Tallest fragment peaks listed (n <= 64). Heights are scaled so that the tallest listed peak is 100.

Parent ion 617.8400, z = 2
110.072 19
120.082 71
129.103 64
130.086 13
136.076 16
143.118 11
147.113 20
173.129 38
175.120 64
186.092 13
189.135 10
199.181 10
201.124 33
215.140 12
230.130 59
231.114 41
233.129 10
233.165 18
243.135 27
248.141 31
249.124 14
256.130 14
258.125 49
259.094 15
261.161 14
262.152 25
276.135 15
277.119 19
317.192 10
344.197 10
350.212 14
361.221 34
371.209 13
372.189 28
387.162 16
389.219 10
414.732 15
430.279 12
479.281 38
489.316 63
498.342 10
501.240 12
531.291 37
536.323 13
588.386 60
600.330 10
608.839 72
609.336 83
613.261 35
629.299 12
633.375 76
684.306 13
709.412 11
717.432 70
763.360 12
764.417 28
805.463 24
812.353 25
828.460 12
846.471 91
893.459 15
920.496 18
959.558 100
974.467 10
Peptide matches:
- QFLEEVKVSR (fairly high, 90%)
Mods: none
Precursor error: -5.1 ppm
Intensity explained: 55%
Protein match: T-complex protein 1 subunit zeta (CCT6A, P40227)
Position in protein: 132-141
Organism: Homo sapiens
Matched peaks:
120.082  imm F
175.120  y1
215.140  internal LE-28
233.165  internal FL-28
243.135  internal LE
248.141  a2
258.125  b2-18
259.094  internal EE
261.161  internal FL
262.152  y2
276.135  b2
344.197  y3-17
350.212  y6-18^2+
361.221  y3
371.209  b3-18
389.219  b3
414.732  y7-18^2+
489.316  y4
501.240  b4-17
588.386  y5
608.839  precursor-18^2+
609.336  precursor-17^2+
629.299  b5-18
717.432  y6
828.460  y7-18
846.471  y7
959.558  y8

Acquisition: Organism: Homo sapiens. The spectra were recorded with HCD fragmentation.